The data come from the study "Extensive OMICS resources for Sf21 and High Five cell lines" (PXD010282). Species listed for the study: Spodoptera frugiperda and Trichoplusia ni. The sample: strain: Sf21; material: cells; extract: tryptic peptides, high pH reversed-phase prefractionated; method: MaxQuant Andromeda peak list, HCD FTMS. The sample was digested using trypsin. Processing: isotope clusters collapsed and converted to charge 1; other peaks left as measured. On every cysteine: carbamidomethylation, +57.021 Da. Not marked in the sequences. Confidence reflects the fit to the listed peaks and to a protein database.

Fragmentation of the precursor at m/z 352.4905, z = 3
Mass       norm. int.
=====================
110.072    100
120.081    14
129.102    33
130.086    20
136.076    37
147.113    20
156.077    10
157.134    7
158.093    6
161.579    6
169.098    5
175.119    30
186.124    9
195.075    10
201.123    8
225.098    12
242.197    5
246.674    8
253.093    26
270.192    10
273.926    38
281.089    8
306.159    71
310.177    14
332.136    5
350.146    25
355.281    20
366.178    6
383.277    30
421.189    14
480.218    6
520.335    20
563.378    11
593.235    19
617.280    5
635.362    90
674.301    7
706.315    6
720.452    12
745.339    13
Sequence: PDHLGDDMR, probability 0.99
Modified residues: none; Formula: C42H66N14O16S; Calculated mass: 1054.4502 Da; Matched intensity: 37%; Backbone bonds with an ion: 5 of 8; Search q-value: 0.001; Measured neutral mass: 1054.450 Da; Residues the ladder does not order: P1-H3, G5-D6
Assigned peaks: H immonium at 110.072, y2 at 306.159, y1 at 175.119, b3 at 350.146, y5 at 593.235, y3 at 421.189, b2-H2O at 195.075, y1-NH3 at 158.093, y6 at 706.315, int DHL at 366.178, b3-H2O at 332.136